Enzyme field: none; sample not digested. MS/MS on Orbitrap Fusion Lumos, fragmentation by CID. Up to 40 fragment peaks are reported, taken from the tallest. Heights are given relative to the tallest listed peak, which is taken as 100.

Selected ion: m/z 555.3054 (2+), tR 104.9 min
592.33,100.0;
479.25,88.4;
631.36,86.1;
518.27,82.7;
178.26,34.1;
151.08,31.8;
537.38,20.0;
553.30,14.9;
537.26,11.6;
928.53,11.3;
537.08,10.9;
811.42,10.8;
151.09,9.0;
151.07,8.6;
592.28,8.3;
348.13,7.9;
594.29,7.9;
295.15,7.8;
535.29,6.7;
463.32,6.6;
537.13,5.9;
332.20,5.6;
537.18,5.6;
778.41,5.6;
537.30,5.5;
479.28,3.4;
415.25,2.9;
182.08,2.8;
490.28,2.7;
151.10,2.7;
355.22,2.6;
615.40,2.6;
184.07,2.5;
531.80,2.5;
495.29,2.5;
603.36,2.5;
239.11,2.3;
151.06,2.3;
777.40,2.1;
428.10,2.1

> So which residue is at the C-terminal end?
Tyrosine, symbol Y.

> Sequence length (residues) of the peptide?
Its length is 9 residues.

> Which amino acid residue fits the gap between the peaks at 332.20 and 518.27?
The spacing of 186.07 matches tryptophan (W), whose residue mass is 186.08.

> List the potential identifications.
AFLWLPSLY
Confidence: very high

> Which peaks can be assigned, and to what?
y1 182.08
b3 332.20
y4 479.25
a4 490.28
b4 518.27
y5 592.33
a5 603.36
b5 631.36
y6 778.41
b8 928.53